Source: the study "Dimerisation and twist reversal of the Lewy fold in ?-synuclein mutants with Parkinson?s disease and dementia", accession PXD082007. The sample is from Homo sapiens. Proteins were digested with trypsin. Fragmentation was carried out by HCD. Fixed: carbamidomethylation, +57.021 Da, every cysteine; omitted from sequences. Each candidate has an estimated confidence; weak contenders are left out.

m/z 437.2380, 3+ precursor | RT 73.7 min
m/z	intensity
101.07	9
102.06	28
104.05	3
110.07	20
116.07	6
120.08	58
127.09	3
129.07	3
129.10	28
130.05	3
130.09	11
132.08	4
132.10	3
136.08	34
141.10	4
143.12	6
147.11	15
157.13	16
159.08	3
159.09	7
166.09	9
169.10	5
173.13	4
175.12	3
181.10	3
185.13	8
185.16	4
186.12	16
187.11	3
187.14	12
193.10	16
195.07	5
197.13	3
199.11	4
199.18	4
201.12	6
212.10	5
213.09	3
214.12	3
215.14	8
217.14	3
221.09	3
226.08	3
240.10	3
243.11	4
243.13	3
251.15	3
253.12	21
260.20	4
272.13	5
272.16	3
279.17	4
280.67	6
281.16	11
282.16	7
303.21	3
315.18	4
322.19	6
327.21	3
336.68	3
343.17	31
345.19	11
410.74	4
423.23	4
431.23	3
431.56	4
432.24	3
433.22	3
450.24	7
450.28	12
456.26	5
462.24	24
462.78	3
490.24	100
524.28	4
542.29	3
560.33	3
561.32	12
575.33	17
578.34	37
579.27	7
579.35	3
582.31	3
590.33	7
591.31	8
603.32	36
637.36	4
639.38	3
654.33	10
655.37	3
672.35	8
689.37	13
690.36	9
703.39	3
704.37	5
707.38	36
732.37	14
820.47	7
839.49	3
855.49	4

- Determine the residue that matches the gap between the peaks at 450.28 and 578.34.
  The difference is 128.06, which corresponds to glutamine (Q), residue mass 128.06.

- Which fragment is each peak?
  147.11 y1 +K
303.21 y2 +R
450.28 y3 +F
578.34 y4 +Q
707.38 y5 +E
820.47 y6 +L
410.74 y6^2
272.13 b2 +RD
343.17 b3 +A
490.24 b4 +F
603.32 b5 +L
732.37 b6 +E
129.10 y1-18
130.09 y1-17
560.33 y4-18
281.16 y4-17^2
689.37 y5-18
690.36 y5-17
345.19 y5-18^2
315.18 a3
462.24 a4
575.33 a5
704.37 a6
431.23 prec-18^3
431.56 prec-17^3
215.14 int. LE-28
243.13 int. LE
432.24 int. QFR
101.07 imm(Q)
102.06 imm(E)
120.08 imm(F)

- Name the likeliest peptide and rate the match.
  1) RDAFLEQFRK, probability 0.99

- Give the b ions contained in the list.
  b2, b3, b4, b5 and b6.

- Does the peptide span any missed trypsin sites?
  2, on the C-terminal side of R1 and R9.